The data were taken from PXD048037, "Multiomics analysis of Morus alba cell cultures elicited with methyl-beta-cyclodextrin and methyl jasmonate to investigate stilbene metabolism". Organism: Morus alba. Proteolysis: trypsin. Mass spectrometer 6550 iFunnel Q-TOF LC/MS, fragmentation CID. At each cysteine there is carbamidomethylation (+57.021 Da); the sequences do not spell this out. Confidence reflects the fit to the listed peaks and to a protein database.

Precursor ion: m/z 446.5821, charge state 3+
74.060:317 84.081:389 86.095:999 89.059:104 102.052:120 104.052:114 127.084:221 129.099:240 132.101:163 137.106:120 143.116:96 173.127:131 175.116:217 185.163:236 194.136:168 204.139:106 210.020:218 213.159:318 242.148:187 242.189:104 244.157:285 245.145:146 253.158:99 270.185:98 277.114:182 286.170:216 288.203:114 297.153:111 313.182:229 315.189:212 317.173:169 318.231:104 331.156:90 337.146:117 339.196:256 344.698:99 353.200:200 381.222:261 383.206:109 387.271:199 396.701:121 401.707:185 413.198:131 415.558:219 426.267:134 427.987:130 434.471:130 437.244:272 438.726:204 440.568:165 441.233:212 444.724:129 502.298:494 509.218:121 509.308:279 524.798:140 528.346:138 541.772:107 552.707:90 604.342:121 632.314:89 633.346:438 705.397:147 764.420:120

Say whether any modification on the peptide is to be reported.
No, nothing to report.

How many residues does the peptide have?
Residues: 11.

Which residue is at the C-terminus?
That is arginine (R).

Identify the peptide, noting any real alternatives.
KKFETAMDVLR
P(correct): 99%

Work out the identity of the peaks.
74.060 is immonium T, 84.081 is immonium K-17, 86.095 is immonium L/I, 104.052 is immonium M, 288.203 is y(2), 317.173 is y(5)^2, 353.200 is b(6)^2, 387.271 is y(3), 502.298 is y(4), 705.397 is b(6)